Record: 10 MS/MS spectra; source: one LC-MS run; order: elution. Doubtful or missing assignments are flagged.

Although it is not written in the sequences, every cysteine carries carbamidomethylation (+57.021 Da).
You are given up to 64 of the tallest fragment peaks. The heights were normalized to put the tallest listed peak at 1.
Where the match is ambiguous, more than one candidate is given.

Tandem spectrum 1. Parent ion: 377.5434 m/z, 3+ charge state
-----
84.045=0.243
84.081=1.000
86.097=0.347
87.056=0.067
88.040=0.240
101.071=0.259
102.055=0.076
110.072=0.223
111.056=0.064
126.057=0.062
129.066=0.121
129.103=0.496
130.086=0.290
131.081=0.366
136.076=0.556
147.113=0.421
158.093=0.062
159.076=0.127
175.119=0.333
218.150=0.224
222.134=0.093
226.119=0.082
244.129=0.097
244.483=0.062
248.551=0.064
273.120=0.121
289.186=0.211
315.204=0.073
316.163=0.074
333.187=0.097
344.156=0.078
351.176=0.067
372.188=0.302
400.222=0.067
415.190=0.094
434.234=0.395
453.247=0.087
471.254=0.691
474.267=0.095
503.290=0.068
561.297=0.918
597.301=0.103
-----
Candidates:
1. DKQVVSGQAAK (very high, 99%)
Modified residues: none
Chemical formula: C47H83N15O17
Precursor mass error: -0.7 ppm
Backbone bonds with an ion: 8 of 10
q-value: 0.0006
Protein: Microtubule-associated protein 6 (Map6, Q7TSJ2)
Residues whose order the peaks leave open: D1-K2, G7-Q8
Peak assignments: 84.08 imm K-NH3 | 561.30 y6 | 471.25 b4 | 129.10 y1-H2O | 147.11 y1 | 372.19 b3 | 130.09 y1-NH3 | 101.07 imm Q | 84.05 imm Q-NH3 | 88.04 a1 | 218.15 y2 | 289.19 y3 | 273.12 SGQ internal | 244.13 b2 | 474.27 y5 | 453.25 b4-H2O | 226.12 b2-H2O | 344.16 SGQA internal | 400.22 y4-NH3

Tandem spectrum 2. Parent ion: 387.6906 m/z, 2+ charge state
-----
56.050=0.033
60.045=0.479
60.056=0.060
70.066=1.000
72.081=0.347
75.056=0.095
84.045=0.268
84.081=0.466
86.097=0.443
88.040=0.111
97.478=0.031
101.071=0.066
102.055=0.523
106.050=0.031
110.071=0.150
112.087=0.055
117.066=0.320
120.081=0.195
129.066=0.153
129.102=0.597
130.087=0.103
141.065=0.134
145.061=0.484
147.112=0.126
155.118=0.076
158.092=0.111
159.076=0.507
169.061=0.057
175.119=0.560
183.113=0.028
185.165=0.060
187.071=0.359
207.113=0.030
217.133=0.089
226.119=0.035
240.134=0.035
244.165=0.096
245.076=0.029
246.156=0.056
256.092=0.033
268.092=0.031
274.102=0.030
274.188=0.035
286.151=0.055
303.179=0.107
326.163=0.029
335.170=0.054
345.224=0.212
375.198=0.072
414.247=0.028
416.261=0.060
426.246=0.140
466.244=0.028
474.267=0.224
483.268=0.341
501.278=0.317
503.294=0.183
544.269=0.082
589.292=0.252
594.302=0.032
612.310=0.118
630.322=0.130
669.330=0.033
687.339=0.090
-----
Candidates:
1. NADVEAR (moderate, 80%)
Peak assignments: 175.12 y1 | 102.06 imm E | 72.08 imm V | 84.05 imm E-H2O | 589.29 y5 | 474.27 y4 | 158.09 a2 | 88.04 imm D | 375.20 y3 | 169.06 b2-NH3 | 246.16 y2 | 112.09 imm R-NH3

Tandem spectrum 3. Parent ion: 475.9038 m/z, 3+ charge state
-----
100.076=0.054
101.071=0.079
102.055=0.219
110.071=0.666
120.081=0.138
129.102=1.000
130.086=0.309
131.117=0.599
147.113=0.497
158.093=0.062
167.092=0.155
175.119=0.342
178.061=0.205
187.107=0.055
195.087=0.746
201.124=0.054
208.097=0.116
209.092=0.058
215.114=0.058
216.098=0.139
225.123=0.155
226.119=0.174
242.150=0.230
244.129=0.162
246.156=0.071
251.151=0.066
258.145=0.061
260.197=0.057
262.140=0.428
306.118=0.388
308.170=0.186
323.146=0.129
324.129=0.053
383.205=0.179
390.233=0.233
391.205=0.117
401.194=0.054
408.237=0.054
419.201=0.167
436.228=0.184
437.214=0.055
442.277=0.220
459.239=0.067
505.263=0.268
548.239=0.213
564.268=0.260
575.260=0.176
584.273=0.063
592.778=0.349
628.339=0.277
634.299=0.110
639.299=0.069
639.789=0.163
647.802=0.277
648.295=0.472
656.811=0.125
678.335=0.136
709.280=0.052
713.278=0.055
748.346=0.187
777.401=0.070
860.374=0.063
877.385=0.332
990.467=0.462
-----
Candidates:
1. LQGHLENEDKDK (very high, 99%)
Modified residues: none
Chemical formula: C59H96N18O23
Precursor mass error: -0.0 ppm
Backbone bonds with an ion: 11 of 11
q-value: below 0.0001
Protein: Biotin--protein ligase (Hlcs, Q920N2)
Residues whose order the peaks leave open: none
Peak assignments: 129.10 y1-H2O | 195.09 GH internal | 110.07 imm H | 147.11 y1 | 648.30 y11-NH3(2+) | 990.47 y8 | 262.14 y2 | 592.78 y10(2+) | 877.39 y7 | 130.09 y1-NH3 | 647.80 y11-H2O(2+) | 505.26 y4 | 564.27 y9(2+) | 390.23 y3 | 242.15 b2 | 102.06 imm E | 748.35 y6 | 308.17 GHL internal | 436.23 b4 | 419.20 b4-NH3 | 244.13 y2-H2O | 225.12 b2-NH3 | 167.09 GH-CO internal | 323.15 QGH internal | 656.81 y11(2+) | 634.30 y5 | 101.07 imm Q | 251.15 HL internal | 584.27 y10-NH3(2+) | 437.21 GHLE internal | 187.11 y3-NH3(2+) | 408.24 a4

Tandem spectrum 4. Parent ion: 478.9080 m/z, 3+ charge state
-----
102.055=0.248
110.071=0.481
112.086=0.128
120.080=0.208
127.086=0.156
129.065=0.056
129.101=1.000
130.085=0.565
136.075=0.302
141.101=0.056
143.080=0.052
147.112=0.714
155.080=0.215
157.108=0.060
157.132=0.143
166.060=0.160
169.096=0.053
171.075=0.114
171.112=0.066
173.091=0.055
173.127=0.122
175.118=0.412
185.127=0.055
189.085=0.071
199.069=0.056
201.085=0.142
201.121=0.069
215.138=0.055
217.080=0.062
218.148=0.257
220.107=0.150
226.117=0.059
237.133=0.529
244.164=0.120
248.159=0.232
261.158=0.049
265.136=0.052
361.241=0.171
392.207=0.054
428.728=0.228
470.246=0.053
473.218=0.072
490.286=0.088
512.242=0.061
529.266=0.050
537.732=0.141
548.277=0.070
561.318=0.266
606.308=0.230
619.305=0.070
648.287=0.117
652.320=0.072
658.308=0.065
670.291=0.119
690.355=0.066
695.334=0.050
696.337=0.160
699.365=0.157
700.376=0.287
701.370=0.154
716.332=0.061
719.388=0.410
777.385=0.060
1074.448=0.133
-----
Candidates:
1. DKREESEAELTK (very high, 99%)
Modified residues: none
Chemical formula: C58H99N17O25
Precursor mass error: +1.6 ppm
Backbone bonds with an ion: 8 of 11
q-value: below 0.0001
Protein: Protein piccolo (Pclo, Q9QYX7)
Residues whose order the peaks leave open: D1-E4
Peak assignments: 129.10 y1-H2O | 147.11 y1 | 130.09 y1-NH3 | 237.13 y4-NH3(2+) | 561.32 y5 | 102.06 imm E | 248.16 y2 | 361.24 y3 | 537.73 b9(2+) | 1074.45 b9 | 112.09 imm R-NH3 | 490.29 y4 | 473.22 b8(2+) | 690.36 y6 | 658.31 b5 | 512.24 b4-NH3 | 777.39 y7 | 226.12 b2-H2O | 265.14 b4(2+) | 529.27 b4

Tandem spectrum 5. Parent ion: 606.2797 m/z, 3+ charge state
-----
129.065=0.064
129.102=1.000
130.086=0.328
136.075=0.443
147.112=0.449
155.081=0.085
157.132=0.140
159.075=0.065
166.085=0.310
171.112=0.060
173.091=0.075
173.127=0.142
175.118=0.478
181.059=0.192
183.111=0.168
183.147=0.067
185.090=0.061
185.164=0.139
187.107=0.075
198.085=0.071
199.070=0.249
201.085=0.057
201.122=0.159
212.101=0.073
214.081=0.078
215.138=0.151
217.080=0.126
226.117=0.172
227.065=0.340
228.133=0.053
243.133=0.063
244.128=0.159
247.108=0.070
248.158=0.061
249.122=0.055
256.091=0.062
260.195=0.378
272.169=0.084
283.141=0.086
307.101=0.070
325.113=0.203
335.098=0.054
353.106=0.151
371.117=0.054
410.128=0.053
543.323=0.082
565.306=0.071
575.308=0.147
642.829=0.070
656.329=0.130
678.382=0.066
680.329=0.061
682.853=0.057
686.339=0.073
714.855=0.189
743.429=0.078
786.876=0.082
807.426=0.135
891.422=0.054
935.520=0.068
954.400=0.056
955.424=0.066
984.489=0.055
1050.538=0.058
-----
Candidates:
1. EDGSGSAYDKESM[Oxidation]AIIK (very high, 99%)
Modified residues: oxidation on M13
Chemical formula: C75H121N19O31S
Precursor mass error: -1.3 ppm
Backbone bonds with an ion: 10 of 16
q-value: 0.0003
Protein: Ras-related GTP-binding protein C (Rragc, Q99K70)
Residues whose order the peaks leave open: E1-D2, G3-S4, A7-Y8, S12-I15
Peak assignments: 129.10 y1-H2O | 147.11 y1 | 136.08 imm Y | 260.20 y2 | 227.07 b2-H2O | 130.09 y1-NH3 | 714.86 y13(2+) | 807.43 y7 | 217.08 a2 | 786.88 y15(2+) | 743.43 y7-CH4SO | 686.34 y12(2+) | 642.83 y11(2+) | 935.52 y8 | 678.38 y6 | 1050.54 y9 | 682.85 y13-CH4SO(2+) | 371.12 b4-H2O

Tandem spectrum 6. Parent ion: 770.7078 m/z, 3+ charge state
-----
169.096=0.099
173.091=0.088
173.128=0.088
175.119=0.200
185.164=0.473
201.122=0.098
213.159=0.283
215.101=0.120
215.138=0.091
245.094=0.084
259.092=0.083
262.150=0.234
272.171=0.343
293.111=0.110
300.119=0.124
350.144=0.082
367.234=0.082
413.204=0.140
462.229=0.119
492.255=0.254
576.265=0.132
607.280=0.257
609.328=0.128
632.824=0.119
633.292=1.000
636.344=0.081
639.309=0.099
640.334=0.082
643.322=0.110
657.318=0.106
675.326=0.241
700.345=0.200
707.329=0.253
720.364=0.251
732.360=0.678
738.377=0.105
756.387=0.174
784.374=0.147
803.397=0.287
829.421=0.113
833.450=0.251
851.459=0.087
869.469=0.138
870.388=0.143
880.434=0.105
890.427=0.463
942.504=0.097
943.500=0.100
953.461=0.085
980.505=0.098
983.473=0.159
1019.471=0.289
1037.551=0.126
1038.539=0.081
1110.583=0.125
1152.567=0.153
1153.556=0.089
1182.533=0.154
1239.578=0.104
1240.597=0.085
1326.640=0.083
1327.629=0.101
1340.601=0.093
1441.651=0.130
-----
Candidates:
1. EELPSDLLPPTSSPM[Oxidation]PSPM[Oxidation]PR (high, 90%)
Modified residues: oxidation on M15 and oxidation on M19
Chemical formula: C99H160N24O35S2
Precursor mass error: +4.2 ppm
Backbone bonds with an ion: 6 of 20
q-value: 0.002
Residues whose order the peaks leave open: L3-L7, P9-M15, P16-M19
Peak assignments: 272.17 y2 | 707.33 y13(2+) | 675.33 y13-CH4SO(2+) | 700.35 y6 | 175.12 y1 | 784.37 b7 | 880.43 y8-CH4SO | 259.09 b2 | 636.34 y6-CH4SO

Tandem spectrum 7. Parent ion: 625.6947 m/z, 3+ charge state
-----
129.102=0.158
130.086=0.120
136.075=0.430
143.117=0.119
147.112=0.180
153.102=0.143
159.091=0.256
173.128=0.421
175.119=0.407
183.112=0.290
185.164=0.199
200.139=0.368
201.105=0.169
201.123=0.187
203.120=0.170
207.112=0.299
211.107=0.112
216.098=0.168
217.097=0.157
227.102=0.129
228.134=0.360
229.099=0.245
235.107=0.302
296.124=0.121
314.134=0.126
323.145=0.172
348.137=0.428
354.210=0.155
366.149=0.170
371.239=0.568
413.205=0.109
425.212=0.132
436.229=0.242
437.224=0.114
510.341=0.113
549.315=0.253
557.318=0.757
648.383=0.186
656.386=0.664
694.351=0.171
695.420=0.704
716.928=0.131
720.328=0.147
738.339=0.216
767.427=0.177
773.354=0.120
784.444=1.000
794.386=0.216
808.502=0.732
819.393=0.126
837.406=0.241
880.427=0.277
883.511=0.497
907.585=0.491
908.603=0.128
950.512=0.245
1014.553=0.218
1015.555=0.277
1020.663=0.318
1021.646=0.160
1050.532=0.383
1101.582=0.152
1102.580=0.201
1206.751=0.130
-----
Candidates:
1. QVTNPESVLVIGQHILK (very high, 99%)
Modified residues: none
Chemical formula: C84H143N23O25
Precursor mass error: -0.1 ppm
Backbone bonds with an ion: 8 of 16
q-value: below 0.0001
Protein: Tyrosine--tRNA ligase, mitochondrial (Yars2, Q8BYL4)
Residues whose order the peaks leave open: Q1-V2, T3-N4, P5-E6, S7-V8, L9-V10, G12-Q13, H14-L16
Peak assignments: 808.50 y7 | 695.42 y6 | 1050.53 b10-NH3 | 200.14 a2 | 228.13 b2 | 1020.66 y9 | 436.23 IGQH internal | 837.41 b8-H2O | 738.34 b7-H2O | 147.11 y1 | 323.15 GQH internal | 129.10 y1-H2O | 425.21 b4-H2O | 716.93 y13(2+) | 1206.75 y11 | 314.13 PES internal | 296.12 PES-H2O internal | 130.09 y1-NH3 | 510.34 y4 | 211.11 b2-NH3 | 413.21 PESV internal
Likely also present: FSMVQVWPVR (2+), giving 175.12 y1 | 235.11 b2 | 366.15 b3 | 371.24 y3 | 557.32 y4 | 656.39 y5 | 784.44 y6 | 883.51 y7 | 1014.55 y8 | 1101.58 y9

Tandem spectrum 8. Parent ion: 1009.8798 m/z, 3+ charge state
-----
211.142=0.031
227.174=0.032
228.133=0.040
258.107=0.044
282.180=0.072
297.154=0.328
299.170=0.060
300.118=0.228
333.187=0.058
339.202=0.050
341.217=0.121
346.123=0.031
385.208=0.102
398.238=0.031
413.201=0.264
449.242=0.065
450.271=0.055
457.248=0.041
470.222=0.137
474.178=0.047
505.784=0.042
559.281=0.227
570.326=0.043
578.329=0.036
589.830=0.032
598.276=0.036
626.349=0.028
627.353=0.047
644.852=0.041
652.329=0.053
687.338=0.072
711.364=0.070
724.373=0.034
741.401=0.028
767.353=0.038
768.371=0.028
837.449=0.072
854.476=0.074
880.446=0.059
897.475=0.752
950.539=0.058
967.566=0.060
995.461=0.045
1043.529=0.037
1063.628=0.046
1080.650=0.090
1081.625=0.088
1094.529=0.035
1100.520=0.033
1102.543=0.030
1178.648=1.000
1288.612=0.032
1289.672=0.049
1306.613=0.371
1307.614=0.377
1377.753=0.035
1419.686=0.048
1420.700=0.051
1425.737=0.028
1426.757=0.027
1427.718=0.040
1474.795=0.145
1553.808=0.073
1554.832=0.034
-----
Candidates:
1. IINLGPVM[Oxidation]LISEEQPAQPALPIQPEGTR (high, 90%)
Modified residues: oxidation on M8
Chemical formula: C134H223N35O42S
Precursor mass error: +2.1 ppm
Backbone bonds with an ion: 13 of 27
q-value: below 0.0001
Protein: Type 2 phosphatidylinositol 4,5-bisphosphate 4-phosphatase (Pip4p2, Q9CZX7)
Residues whose order the peaks leave open: L4-M8, S11-Q14, A16-Q17, P18-A19, P21-I22, P24-E25, G26-R28
Peak assignments: 1178.65 y11 | 897.48 y8 | 297.15 QPA internal | 559.28 y5 | 1474.80 y14 | 341.22 b3 | 1080.65 b10 | 854.48 b8 | 1553.81 b14 | 837.45 b8-NH3 | 282.18 PAL internal | 687.34 y6 | 449.24 y8(2+) | 967.57 b9 | 880.45 y8-NH3 | 950.54 b9-NH3 | 333.19 y3 | 339.20 PIQ internal | 1289.67 y12-NH3 | 474.18 SEEQ internal | 258.11 EQ internal | 570.33 PVM[Oxidation]LI internal | 505.78 y9(2+) | 644.85 y12-H2O(2+) | 457.25 PVM[Oxidation]L internal | 228.13 IN internal | 578.33 PAQPAL internal | 1377.75 y13 | 227.17 b2 | 589.83 y11(2+) | 346.12 SEE internal | 211.14 LP internal | 398.24 INLG internal

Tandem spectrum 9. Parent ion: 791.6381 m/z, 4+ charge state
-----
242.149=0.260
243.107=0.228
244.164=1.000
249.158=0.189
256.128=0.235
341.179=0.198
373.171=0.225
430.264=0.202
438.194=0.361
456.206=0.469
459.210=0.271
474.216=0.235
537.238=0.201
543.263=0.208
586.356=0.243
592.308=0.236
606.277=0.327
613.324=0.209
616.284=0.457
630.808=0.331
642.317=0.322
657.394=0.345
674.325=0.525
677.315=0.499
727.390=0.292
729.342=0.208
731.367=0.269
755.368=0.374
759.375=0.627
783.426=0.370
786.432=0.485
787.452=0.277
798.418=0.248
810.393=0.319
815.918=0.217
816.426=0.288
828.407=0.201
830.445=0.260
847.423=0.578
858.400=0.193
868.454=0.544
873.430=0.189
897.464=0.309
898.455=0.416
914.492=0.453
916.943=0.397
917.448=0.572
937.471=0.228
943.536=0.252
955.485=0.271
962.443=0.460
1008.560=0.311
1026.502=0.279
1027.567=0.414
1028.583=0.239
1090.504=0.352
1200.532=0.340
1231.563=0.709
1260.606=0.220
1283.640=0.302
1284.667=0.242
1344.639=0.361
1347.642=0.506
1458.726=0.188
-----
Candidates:
1. EGSLSPASVSSDTLSDLGISGLQDGLAFHM[Oxidation]R (very high, 99%)
Modified residues: oxidation on M30
Chemical formula: C133H215N37O50S
Precursor mass error: +3.0 ppm
Backbone bonds with an ion: 15 of 30
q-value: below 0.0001
Protein: Acetyl-CoA carboxylase 1 (Acaca, Q5SWU9)
Residues whose order the peaks leave open: E1-S5, P6-S8, S10-L14, G18-I19, G21-L22, G25-L26, H29-R31
Peak assignments: 759.38 y14(2+) | 847.42 y7 | 917.45 y17(2+)+i | 674.33 y12(2+) | 1347.64 y12 | 677.32 y5 | 456.21 b5-H2O | 962.44 y8 | 916.94 y17(2+) | 783.43 y7-CH4SO | 1090.50 y9 | 1200.53 b13-H2O | 630.81 y11(2+) | 606.28 y4 | 810.39 b9-H2O | 1283.64 y12-CH4SO | 816.43 y15(2+)+i | 1026.50 y9-CH4SO | 459.21 y3 | 242.15 GLA internal | 474.22 b5 | 256.13 SPA internal | 373.17 SDLG internal | 1260.61 y11 | 815.92 y15(2+) | 729.34 b8 | 537.24 y9-NH3(2+) | 828.41 b9 | 873.43 y16(2+)

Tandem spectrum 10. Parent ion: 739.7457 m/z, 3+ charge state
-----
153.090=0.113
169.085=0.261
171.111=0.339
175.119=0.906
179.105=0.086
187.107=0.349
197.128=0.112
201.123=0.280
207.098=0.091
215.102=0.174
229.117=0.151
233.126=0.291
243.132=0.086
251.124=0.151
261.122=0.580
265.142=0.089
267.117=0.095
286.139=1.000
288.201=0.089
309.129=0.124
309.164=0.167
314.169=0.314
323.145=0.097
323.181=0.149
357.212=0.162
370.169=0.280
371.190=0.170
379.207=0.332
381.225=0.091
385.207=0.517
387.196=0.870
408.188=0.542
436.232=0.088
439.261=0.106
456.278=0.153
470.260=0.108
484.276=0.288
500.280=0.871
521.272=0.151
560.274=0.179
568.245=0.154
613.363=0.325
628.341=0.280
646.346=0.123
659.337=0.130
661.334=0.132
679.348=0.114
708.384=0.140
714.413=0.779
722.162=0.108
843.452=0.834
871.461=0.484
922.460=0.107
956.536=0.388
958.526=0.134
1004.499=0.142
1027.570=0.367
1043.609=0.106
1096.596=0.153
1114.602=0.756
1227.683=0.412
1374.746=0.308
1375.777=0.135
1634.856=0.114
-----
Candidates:
1. GIDVVVPYFISALETILPDR (very high, 99%)
Modified residues: none
Chemical formula: C104H165N23O30
Precursor mass error: +2.7 ppm
Backbone bonds with an ion: 16 of 19
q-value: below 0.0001
Protein: Ral GTPase-activating protein subunit beta (Ralgapb, Q8BQZ4)
Residues whose order the peaks leave open: G1-I2, P7-Y8, P18-D19
Peak assignments: 286.14 b3 | 175.12 y1 | 500.28 y4 | 387.20 y3 | 843.45 b8 | 714.41 y6 | 1114.60 y10 | 261.12 PY internal | 408.19 PYF internal | 385.21 b4 | 1227.68 y11 | 956.54 y8 | 1027.57 y9 | 187.11 DV-CO internal | 171.11 b2 | 613.36 y5 | 314.17 DVV internal | 1374.75 b13 | 233.13 PY-CO internal | 484.28 b5 | 201.12 IS internal | 370.17 y3-NH3 | 215.10 DV internal | 357.21 a4 | 1096.60 y10-H2O | 456.28 a5 | 229.12 ID internal | 521.27 PYFI internal | 1634.86 y14 | 197.13 VP internal | 470.26 y8-NH3(2+) | 243.13 LE internal

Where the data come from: The sample is from Mus musculus. Experimental condition: treatment: proximity labeling with Lamp1 bait. Peptides were produced with trypsin as the protease. The instrument was Q Exactive, and the fragmentation method was HCD.